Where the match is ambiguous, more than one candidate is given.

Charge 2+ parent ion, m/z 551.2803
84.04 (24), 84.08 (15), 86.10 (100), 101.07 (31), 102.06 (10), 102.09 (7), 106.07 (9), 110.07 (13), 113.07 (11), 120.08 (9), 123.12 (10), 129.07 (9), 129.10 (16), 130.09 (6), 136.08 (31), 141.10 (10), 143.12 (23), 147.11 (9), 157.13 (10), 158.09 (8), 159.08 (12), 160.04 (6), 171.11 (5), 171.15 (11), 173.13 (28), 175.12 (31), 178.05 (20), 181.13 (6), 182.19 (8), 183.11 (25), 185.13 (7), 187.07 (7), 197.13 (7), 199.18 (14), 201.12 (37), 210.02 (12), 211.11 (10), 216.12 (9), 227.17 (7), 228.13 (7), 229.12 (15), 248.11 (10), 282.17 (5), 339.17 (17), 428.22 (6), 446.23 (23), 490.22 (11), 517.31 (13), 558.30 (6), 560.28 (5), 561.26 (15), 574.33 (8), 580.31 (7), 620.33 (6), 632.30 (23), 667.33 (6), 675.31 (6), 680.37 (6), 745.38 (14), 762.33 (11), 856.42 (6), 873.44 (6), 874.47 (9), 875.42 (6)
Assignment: EVQLADAAER
How sure: confident
Chemical formula: C45H76N14O18; Monoisotopic mass: 1100.5462 Da; Precursor mass error: -0.1 ppm; Bond coverage: 6 of 9; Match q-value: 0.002
Explained peaks: {"175.12": "y1", "446.23": "y4", "561.26": "y5", "632.30": "y6", "745.38": "y7", "873.44": "y8", "229.12": "b2", "158.09": "y1-NH3", "856.42": "y8-NH3", "428.22": "y8-H2O^2", "211.11": "b2-H2O", "339.17": "b3-H2O", "102.06": "a1", "201.12": "a2", "84.04": "immonium E-H2O", "86.10": "immonium L/I", "101.07": "immonium Q"}

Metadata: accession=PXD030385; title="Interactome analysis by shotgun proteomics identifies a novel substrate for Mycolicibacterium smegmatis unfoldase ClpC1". The sample analysed here came from Mycolicibacterium smegmatis MC2 155. Recorded for this sample: strain: MC2155; treatment: anti-FLAG co-immunoprecipitation. The proteins had been digested by trypsin. Note that the instrument was Q Exactive.